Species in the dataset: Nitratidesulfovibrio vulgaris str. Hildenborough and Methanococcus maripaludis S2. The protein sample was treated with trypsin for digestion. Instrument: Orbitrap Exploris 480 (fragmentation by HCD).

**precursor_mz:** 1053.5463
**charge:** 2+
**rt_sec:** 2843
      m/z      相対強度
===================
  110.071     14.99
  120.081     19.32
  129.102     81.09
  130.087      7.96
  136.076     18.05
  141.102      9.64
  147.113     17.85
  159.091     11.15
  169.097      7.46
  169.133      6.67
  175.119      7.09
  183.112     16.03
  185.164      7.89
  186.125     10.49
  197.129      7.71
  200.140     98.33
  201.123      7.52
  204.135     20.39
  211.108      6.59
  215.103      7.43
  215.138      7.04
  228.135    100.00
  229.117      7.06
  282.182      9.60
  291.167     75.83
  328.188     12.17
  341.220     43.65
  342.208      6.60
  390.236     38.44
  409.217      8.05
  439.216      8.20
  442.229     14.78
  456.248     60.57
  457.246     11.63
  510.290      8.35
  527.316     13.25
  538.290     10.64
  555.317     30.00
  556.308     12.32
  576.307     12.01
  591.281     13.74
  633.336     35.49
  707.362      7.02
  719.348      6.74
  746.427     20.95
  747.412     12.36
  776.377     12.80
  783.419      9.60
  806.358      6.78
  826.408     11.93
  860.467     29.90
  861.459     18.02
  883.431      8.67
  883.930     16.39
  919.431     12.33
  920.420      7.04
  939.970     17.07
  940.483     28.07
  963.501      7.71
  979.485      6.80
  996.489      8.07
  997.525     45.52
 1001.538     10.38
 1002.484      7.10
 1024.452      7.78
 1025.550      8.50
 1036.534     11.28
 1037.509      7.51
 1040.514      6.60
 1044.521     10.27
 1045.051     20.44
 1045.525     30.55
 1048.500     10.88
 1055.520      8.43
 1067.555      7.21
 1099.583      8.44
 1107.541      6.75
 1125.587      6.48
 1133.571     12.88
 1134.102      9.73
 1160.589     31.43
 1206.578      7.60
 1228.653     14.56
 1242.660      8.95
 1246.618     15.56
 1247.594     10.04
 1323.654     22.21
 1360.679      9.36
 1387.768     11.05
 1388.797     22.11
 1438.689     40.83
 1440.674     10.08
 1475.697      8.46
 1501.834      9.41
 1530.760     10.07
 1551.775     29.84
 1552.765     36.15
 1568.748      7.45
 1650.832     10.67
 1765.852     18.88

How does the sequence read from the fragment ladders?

The precursor at m/z 1053.5463, charge 2+, has a neutral mass of 2105.078 Da.

We read the y series from the C-terminus, starting from water plus a proton (19.018):
y1 147.113: +128.095 = K
y2 204.135: +57.022 = G
y3 291.167: +87.032 = S
y4 390.236: +99.069 = V
y5 576.307: +186.071 = W
y6 633.336: +57.029 = G
y7 746.427: +113.091 = L/I
y8 860.467: +114.040 = N
y9 997.525: +137.058 = H
y10 1160.589: +163.064 = Y
y11 1323.654: +163.065 = Y
y12 1438.689: +115.035 = D
y13 1551.775: +113.086 = L/I
y14 1650.832: +99.057 = V
y15 1765.852: +115.020 = D
What is left from the last y ion to MH+: 340.23 = a stretch that the mass alone does not identify

Starting from a proton (1.007), the b series reads from the N-terminus:
b2 228.135: +227.128 = possibly A + R, or L/I + N, or Q + V (order not shown)
b3 341.220: +113.085 = L/I
b4 456.248: +115.028 = D
b5 555.317: +99.069 = V
b7 783.419: +228.102 = possibly D + L/I, or E + V, or M + P, or N + N (order not shown)
b 1246.618: +463.199 = a stretch that the mass alone does not identify
b 1360.679: +114.061 = N

Partial sequence: [gap 227.128]LDVLDYYHNLGWVSGK. Each L may be isoleucine.

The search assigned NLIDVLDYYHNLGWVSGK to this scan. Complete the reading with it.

The gap of 227.128 is NL, calculated 227.127.
Peptide mass: 2105.058 Da (calculated).

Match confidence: 99%
Explained peaks:
| m/z | ion |
|---|---|
| 147.113 | y1 |
| 204.135 | y2 |
| 291.167 | y3 |
| 390.236 | y4 |
| 576.307 | y5 |
| 633.336 | y6 |
| 746.427 | y7 |
| 860.467 | y8 |
| 997.525 | y9 |
| 1160.589 | y10 |
| 1323.654 | y11 |
| 1438.689 | y12 |
| 1551.775 | y13 |
| 776.377 | y13(2+) |
| 1650.832 | y14 |
| 1765.852 | y15 |
| 883.431 | y15(2+) |
| 939.970 | y16(2+) |
| 228.135 | b2 |
| 341.220 | b3 |
| 456.248 | b4 |
| 555.317 | b5 |
| 783.419 | b7 |
| 1246.618 | b10 |
| 1360.679 | b11 |
| 1530.760 | b13 |
| 129.102 | y1-H2O |
| 130.087 | y1-NH3 |
| 186.125 | y2-H2O |
| 211.108 | b2-NH3 |
| 439.216 | b4-NH3 |
| 538.290 | b5-NH3 |
| 200.140 | a2 |
| 527.316 | a5 |
| 1044.521 | precursor-H2O(2+) |
| 215.103 | int. DV |
| 328.188 | int. IDV |
| 110.071 | imm(H) |
| 136.076 | imm(Y) |
| 159.091 | imm(W) |
| 883.930 | y15(2+) isotope |